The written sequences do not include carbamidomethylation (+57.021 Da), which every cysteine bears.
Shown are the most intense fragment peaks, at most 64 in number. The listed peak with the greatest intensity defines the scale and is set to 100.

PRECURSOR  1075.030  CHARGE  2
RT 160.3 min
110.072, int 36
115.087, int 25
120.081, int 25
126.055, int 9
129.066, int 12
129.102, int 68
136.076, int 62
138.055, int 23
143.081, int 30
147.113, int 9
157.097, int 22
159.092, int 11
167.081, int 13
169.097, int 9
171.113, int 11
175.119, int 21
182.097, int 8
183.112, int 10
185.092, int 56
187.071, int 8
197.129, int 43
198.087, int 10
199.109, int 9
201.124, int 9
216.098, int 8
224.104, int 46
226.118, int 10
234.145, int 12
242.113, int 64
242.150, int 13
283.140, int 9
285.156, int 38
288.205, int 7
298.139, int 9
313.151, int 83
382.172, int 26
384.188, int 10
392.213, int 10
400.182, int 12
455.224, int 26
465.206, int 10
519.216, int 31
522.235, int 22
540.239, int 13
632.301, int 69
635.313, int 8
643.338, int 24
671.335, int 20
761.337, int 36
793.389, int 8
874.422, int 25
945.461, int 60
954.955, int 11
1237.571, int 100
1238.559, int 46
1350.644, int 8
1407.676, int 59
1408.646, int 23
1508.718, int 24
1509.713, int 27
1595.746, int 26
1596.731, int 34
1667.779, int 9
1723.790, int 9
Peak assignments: y10 at 1237.57; int PSGA at 313.15; y5 at 632.30; int PSG at 242.11; imm Y at 136.08; y8 at 945.46; y12 at 1407.68; int PSG-H2O at 224.10; y6 at 761.34; y4 at 519.22; b2 at 143.08; y13 M+1 at 1509.71; y14 at 1595.75; y7 at 874.42; a2 at 115.09; y13 at 1508.72; b3 at 242.15; int PSGAS at 400.18; int SGA-H2O at 198.09; y16 at 1723.79; int SGA at 216.10; y11 at 1350.64
Leading candidate: AAVPSGASTGIYEALELRDND, 90%
PTMs: none
Molecular formula: C91H145N25O35
Explained intensity: 51%
Neutral mass: 2148.045 Da
Residues the ladder does not order: P4-S5, G6-A7, Y12-E13, R18-D21

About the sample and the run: Species of origin: Homo sapiens. Sample details: material: peripheral blood mononuclear cells; treatment: inflammatory stimulation; extract: cytoplasmic protein fraction; method: Q Exactive, shotgun LC-MS/MS. The technique used to fragment the peptides was HCD.